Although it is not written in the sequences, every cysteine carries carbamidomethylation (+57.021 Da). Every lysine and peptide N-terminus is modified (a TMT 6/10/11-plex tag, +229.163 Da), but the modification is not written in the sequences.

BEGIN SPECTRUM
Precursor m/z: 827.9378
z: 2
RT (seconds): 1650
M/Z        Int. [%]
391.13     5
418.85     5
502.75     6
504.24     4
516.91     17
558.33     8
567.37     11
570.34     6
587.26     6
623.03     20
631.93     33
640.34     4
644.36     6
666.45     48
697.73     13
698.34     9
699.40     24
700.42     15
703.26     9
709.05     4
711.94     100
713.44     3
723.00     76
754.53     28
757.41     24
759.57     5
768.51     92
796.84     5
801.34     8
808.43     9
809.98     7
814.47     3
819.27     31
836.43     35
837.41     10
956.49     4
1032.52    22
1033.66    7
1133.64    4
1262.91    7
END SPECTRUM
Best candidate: LQVEHPVTECIT
Chance of being right: 99%
Modifications: only the fixed ones; Bond coverage: 8 of 11; Organism: Homo sapiens; Measured neutral mass: 1653.861 Da; Residues whose order the peaks leave open: L1-V3, P6-V7
Peak assignments: 504.24 -> y4-H2O; 516.91 -> b7++; 558.33 -> b8-H2O++; 567.37 -> b8++; 570.34 -> b3; 623.03 -> y5 or b9-H2O++; 631.93 -> b9++; 699.40 -> b4; 711.94 -> b10++; 768.51 -> b11++; 801.34 -> y7-H2O; 808.43 -> a5; 836.43 -> b5; 837.41 -> b5 13C; 956.49 -> y8; 1032.52 -> b7; 1033.66 -> b7 13C; 1133.64 -> b8

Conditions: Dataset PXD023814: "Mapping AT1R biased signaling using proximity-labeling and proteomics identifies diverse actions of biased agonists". The sample analysed here came from Homo sapiens. Conditions of this sample: material: cells (streptavidin-enriched proximity-labeled proteins); genotype: doxycycline-inducible AT1R-APEX overexpression; extract: biotin-streptavidin enrichment; method: TMT multiplexed labeling, Orbitrap. The digesting enzyme was trypsin. Ion dissociation was performed by CID. Fragment tolerance: 0.5 m/z.